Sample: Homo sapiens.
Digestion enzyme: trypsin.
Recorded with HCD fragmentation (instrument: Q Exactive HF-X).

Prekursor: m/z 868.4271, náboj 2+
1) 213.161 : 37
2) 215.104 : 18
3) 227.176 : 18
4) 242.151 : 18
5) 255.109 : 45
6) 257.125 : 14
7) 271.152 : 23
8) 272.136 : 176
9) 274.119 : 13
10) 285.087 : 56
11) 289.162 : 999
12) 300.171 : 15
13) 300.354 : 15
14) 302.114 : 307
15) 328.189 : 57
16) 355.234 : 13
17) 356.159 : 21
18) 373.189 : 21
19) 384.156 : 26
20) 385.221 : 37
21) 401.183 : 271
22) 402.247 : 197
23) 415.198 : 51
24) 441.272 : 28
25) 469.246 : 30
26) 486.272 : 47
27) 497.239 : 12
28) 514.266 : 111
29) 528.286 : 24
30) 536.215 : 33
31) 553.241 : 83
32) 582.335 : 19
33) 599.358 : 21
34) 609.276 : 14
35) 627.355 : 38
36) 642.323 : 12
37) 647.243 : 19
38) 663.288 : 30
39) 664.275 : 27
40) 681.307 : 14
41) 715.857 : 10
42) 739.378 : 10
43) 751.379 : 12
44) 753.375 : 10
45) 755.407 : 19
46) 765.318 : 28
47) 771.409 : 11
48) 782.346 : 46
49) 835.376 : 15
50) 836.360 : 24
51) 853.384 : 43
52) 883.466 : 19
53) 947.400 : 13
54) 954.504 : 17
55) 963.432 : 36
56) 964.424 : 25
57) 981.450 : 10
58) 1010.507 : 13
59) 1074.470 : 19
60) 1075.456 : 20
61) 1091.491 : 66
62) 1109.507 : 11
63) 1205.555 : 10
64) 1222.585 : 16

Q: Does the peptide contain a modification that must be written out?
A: Yes. What should be reported: trioxidation on C11.

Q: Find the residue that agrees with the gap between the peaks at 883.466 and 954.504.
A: Gap 71.038: alanine (A), residue mass 71.037.

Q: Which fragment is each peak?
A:
int. VL: 213.161
int. DV: 215.104
int. LI: 227.176
int. IQ: 242.151
int. QQ: 257.125
y2-H2O: 271.152
y2-NH3: 272.136
a2: 274.119
y2: 289.162
b2: 302.114
int. DVL: 328.189
int. LIQ: 355.234
a3: 373.189
y3-NH3: 385.221
b3: 401.183
y3: 402.247
int. DVLI: 441.272
a4: 486.272
b4: 514.266
y4-NH3: 536.215
y4: 553.241
a5: 599.358
b5: 627.355
y5-NH3: 664.275
y5: 681.307
b6: 755.407
y6-NH3: 765.318
y6: 782.346
y7-H2O: 835.376
y7-NH3: 836.360
y7: 853.384
b7: 883.466
b8: 954.504
y8-H2O: 963.432
y8-NH3: 964.424
y8: 981.450
y9-H2O: 1091.491
y9: 1109.507
y10-NH3: 1205.555
y10: 1222.585

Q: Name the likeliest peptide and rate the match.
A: WDVLIQQATQC[Trioxidation]LNR (0.90)

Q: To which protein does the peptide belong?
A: Heterogeneous nuclear ribonucleoprotein U-like protein 1 (HNRNPUL1, Q9BUJ2), residues 477 to 490.